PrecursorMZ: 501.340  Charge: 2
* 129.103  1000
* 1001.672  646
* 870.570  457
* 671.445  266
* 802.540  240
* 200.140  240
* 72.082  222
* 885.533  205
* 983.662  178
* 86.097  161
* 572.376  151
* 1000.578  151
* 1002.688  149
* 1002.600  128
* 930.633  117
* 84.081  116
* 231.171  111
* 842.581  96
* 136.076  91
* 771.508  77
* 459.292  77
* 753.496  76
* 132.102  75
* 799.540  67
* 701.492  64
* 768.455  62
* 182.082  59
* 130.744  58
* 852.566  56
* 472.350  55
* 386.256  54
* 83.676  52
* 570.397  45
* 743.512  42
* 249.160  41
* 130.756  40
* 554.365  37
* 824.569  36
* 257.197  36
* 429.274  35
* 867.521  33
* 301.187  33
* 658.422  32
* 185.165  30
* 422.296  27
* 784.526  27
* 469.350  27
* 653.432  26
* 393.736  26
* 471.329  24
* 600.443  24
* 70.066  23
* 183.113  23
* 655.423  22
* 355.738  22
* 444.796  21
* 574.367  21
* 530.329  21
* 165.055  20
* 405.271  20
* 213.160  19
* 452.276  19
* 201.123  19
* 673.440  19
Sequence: AKTTKKIVL
Est. probability: 0.99
Other possibilities: none in contention
Chemical formula: C46H88N12O12
Monoisotopic mass: 1000.6645 Da
Explained intensity: 50%
Cleavages seen: 8 of 8
Neutral mass: 1000.665 Da
Fragment assignments: Imm-V (72.08); Imm-K-NH3 (84.08); Imm-L/I (86.10); y1 (132.10); b2-NH3 (183.11); b2 (200.14); y2-H2O (213.16); y2 (231.17); b3 (301.19); b7^2 (386.26); internal-KTTK (459.29); internal-KKIV (469.35); internal-TKKI (471.33); y4 (472.35); b5 (530.33); y5 (600.44); b6 (658.42); y6 (701.49); a7 (743.51); b7-H2O (753.50); b7 (771.51); y7-H2O (784.53); y7 (802.54); a8 (842.58); b8-H2O (852.57); b8 (870.57); y8 (930.63); parent (1001.67)

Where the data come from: The analysed material came from Homo sapiens. Sample details: material: lung tumor tissue; clinical group: non-small cell lung carcinoma; extract: MHC class I immunoprecipitation (W6/32), eluted peptides. Digestion protocol: none (no protease). Source instrument: orbitrap.